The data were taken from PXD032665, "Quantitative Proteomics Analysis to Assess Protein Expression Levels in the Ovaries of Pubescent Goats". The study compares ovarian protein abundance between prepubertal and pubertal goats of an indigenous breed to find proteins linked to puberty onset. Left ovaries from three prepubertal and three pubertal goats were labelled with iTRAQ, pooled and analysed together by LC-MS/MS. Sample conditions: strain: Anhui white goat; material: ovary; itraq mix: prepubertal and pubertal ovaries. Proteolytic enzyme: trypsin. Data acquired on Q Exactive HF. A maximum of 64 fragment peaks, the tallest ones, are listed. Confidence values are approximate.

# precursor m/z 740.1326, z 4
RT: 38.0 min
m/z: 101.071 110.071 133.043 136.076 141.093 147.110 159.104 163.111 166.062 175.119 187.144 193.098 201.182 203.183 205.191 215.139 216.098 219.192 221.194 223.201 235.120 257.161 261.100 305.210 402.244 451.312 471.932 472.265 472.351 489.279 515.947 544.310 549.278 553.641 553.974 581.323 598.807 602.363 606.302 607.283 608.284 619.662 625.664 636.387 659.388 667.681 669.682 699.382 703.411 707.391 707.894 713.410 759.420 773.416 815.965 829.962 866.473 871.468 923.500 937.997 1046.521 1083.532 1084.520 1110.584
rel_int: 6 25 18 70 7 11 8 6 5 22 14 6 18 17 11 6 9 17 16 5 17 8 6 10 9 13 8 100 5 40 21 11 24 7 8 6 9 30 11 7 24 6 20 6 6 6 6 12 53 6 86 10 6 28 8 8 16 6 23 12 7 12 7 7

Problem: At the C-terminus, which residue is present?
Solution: The residue is arginine (R).

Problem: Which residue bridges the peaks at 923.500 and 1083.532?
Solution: A difference of 160.032 is observed; it matches cysteine (C) with carbamidomethylation, residue mass 160.031.

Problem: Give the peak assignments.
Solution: y1+ +R 175.119; y3+ +QV 402.244; y4+ +S 489.279; y5+ +I 602.363; y6+ +T 703.411; y7+ +Y 866.473; y8+ +G 923.500; y9+ +C(cam) 1083.532; b6++ 707.894; b6+++ 472.265; b7++ +M 773.416; b7+++ 515.947; b8++ +I 829.962; b8+++ 553.641; b10++ +TD 937.997; b10+++ 625.664; b12++ +C(cam)G 1046.521; y2-NH3+ 257.161; b6-NH3++ 699.382; b9-H2O++ 871.468; int. IT-CO 187.144; int. IT 215.139; int. SQ 216.098; imm. Q 101.071; imm. C(cam) 133.043; imm. Y 136.076; intact tag 305.210; b8+++ iso1 553.974

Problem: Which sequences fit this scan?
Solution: (itraq8)-RNEK(itraq8)YDMITDC(cam)GYTISQVR (prob. 99%)

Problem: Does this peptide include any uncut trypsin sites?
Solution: 2, after R1 and K4.

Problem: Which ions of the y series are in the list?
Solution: y1, y3, y4, y5, y6, y7, y8 and y9.

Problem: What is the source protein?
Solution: non-specific serine/threonine protein kinase (HIPK1, A0A8C2RDW3), residues 1188 to 1206; number of other genes with the same peptide: 1.